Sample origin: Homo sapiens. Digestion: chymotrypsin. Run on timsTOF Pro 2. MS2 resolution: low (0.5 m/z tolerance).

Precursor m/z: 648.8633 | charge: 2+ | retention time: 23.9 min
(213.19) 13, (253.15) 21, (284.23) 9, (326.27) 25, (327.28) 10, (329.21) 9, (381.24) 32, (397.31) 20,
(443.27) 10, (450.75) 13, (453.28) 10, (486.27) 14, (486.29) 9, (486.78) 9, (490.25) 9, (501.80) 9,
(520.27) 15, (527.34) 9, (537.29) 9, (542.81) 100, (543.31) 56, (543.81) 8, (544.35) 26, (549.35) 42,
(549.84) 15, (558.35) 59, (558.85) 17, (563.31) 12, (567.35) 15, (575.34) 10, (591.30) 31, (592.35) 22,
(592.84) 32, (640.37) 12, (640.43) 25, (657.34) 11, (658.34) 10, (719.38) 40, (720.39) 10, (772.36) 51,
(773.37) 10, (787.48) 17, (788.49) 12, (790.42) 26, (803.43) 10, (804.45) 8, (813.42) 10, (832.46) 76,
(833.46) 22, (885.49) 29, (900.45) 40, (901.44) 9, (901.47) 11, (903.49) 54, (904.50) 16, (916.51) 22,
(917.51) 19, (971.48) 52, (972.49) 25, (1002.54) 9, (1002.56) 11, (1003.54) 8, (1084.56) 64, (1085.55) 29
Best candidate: IVLAKDFEKAY - confident, 99%
Modified residues: none | Chemical formula: C62H97N13O17 | Theoretical neutral mass: 1295.7125 Da | Error: -0.4 ppm | Explained intensity: 46% | Bonds covered: 9 of 10 | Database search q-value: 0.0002 | Source protein: 26S proteasome regulatory subunit 6B (PSMC4, P43686) | Position in protein: 393-403 | Taxon: Homo sapiens | Order not fixed by the main ion series: I1-V2
Fragment matches:
mz,ion
213.19,b2
253.15,y2
326.27,b3
329.21,y5²⁺
381.24,y3
397.31,b4
450.75,y7²⁺
486.27,y8²⁺
542.81,y9²⁺
558.35,b10²⁺
640.43,b6
657.34,y5
772.36,y6
773.37,y6 iso1
787.48,b7
900.45,y7
901.44,y7 iso1
916.51,b8
971.48,y8
972.49,y8 iso1
1084.56,y9
1085.55,y9 iso1